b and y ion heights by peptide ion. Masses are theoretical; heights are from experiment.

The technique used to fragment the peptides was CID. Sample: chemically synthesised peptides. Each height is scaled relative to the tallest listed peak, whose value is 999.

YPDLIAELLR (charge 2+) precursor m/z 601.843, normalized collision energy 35
'175.119': 50 "y1"
'261.123': 60 "b2"
'288.203': 80 "y2"
'357.729': 20 "y6++"
'376.150': 300 "b3"
'401.287': 480 "y3"
'414.271': 20 "y7++"
'471.785': 60 "y8++"
'489.234': 340 "b4"
'520.311': 989 "y9++"
'530.330': 270 "y4"
'673.356': 90 "b6"
'714.451': 999 "y6"
'802.398': 90 "b7"
'827.535': 300 "y7"
'915.482': 40 "b8"
'942.562': 509 "y8"
'1028.566': 60 "b9"
'1039.615': 130 "y9"

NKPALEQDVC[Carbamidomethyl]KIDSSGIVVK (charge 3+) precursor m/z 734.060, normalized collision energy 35
'243.145': 20 "b2"
'524.319': 10 "b5"
'602.387': 20 "y6"
'603.332': 20 "y11++"
'642.324': 20 "b11++"
'653.362': 70 "b6"
'689.419': 50 "y7"
'698.866': 80 "b12++"
'710.379': 40 "y13++"
'756.380': 20 "b13++"
'804.446': 80 "y8"
'838.930': 10 "y15++"
'895.472': 30 "y16++"
'896.447': 20 "b8"
'917.530': 20 "y9"
'928.465': 20 "b17++"
'930.990': 30 "y17++"
'977.999': 30 "b18++"
'979.517': 999 "y18++"
'995.516': 10 "b9"
'1027.533': 30 "b19++"

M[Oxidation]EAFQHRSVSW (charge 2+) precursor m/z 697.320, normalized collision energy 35
'205.097': 29 "y1"
'277.085': 264 "b2"
'292.129': 323 "y2"
'348.122': 441 "b3"
'450.228': 59 "y7++"
'458.708': 206 "b7++"
'478.230': 59 "y4"
'495.191': 118 "b4"
'502.224': 382 "b8++"
'523.762': 147 "y8++"
'551.759': 735 "b9++"
'559.281': 999 "y9++"
'595.275': 646 "b10++"
'623.249': 118 "b5"
'634.331': 823 "y5"
'760.308': 206 "b6"
'771.390': 911 "y6"
'899.448': 470 "y7"
'916.409': 147 "b7"
'1003.441': 59 "b8"
'1046.517': 411 "y8"
'1102.510': 176 "b9"
'1117.554': 176 "y9"

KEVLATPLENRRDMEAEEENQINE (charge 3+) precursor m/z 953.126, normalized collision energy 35
'357.213': 30 "b3"
'375.187': 10 "y3"
'470.297': 40 "b4"
'541.334': 50 "b5"
'617.289': 10 "y5"
'642.382': 40 "b6"
'704.407': 20 "b12++"
'761.920': 180 "b13++"
'827.441': 10 "b14++"
'852.519': 20 "b8"
'875.374': 20 "y7"
'881.887': 20 "y14++"
'891.962': 90 "b15++"
'927.481': 50 "b16++"
'938.908': 100 "y15++"
'981.562': 30 "b9"
'992.002': 150 "b17++"
'1056.523': 140 "b18++"
'1075.454': 20 "y9"
'1108.498': 360 "y18++"
'1121.044': 200 "b19++"
'1159.022': 450 "y19++"
'1178.066': 190 "b20++"
'1194.540': 649 "y20++"
'1242.095': 350 "b21++"
'1251.706': 599 "b11"
'1298.637': 509 "b22++"
'1300.616': 919 "y22++"
'1335.537': 40 "y11"
'1365.138': 999 "y23++"

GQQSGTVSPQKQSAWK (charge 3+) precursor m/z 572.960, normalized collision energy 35
'186.087': 50 "b2"
'314.146': 20 "b3"
'401.178': 20 "b4"
'486.767': 30 "y8++"
'530.283': 60 "y9++"
'579.817': 20 "y10++"
'630.341': 30 "y11++"
'658.852': 180 "y12++"
'702.367': 410 "y13++"
'766.397': 999 "y14++"

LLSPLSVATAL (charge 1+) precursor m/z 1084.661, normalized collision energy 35
'524.344': 40 "b5"
'561.324': 80 "y6"
'611.376': 30 "b6"
'674.408': 100 "y7"
'710.445': 210 "b7"
'771.461': 260 "y8"
'781.482': 130 "b8"
'858.493': 140 "y9"
'882.529': 300 "b9"
'953.567': 999 "b10"
'971.577': 30 "y10"

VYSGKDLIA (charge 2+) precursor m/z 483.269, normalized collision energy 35
'203.139': 85 "y2"
'263.139': 298 "b2"
'325.661': 42 "b6++"
'350.171': 42 "b3"
'382.203': 42 "b7++"
'431.250': 85 "y4"
'438.745': 850 "b8++"
'535.287': 21 "b5"
'616.366': 85 "y6"
'703.398': 999 "y7"
'763.398': 213 "b7"
'866.462': 64 "y8"
'876.483': 128 "b8"